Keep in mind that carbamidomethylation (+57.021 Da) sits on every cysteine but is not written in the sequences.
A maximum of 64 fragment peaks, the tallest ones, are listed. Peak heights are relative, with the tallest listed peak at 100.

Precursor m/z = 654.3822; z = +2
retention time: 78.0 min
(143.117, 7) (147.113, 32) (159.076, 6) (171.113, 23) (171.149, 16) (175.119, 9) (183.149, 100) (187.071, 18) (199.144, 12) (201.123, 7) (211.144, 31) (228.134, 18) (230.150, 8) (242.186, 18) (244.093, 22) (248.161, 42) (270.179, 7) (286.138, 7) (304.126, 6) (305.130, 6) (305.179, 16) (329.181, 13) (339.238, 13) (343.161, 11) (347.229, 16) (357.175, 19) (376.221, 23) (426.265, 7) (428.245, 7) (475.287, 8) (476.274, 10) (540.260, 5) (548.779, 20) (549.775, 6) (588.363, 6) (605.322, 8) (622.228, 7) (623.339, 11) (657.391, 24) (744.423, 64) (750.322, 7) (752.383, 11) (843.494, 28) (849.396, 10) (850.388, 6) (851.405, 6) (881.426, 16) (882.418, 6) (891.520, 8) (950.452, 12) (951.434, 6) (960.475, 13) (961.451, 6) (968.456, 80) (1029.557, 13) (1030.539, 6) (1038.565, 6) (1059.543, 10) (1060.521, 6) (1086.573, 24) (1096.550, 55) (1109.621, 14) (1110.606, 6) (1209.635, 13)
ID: VVAFSSVTELKK (confidence 0.90)
Mods: none | Monoisotopic mass: 1306.7497 Da | Precursor mass error: +0.1 ppm | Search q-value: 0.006 | Protein: ATP-dependent 6-phosphofructokinase, liver type (Pfkl, P30835) | Residues: 716-727 | Taxon: Rattus norvegicus | Precursor neutral mass: 1306.750 Da
Assigned peaks:
* 147.11 = y1+
* 891.52 = y8+
* 1038.57 = y9+
* 1109.62 = y10+
* 199.14 = b2+
* 270.18 = b3+
* 171.15 = a2+
* 242.19 = a3+

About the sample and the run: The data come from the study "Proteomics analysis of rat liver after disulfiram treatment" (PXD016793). The specimen is from Rattus norvegicus. Liver homogenized in sodium deoxycholate buffer, reduced/alkylated (TCEP, chloroacetamide), trypsin digested, SDB-RPS StageTip cleanup; nanoLC C18 120 min gradient, Q Exactive HF-X DDA top20 HCD positive mode; MaxQuant LFQ. Sample details: strain: Sprague-Dawley; material: liver; treatment: disulfiram; dose: 100 mg/kg body weight; medium: standard diet; time: 12 weeks. Protease used: trypsin. The fragments were produced by HCD.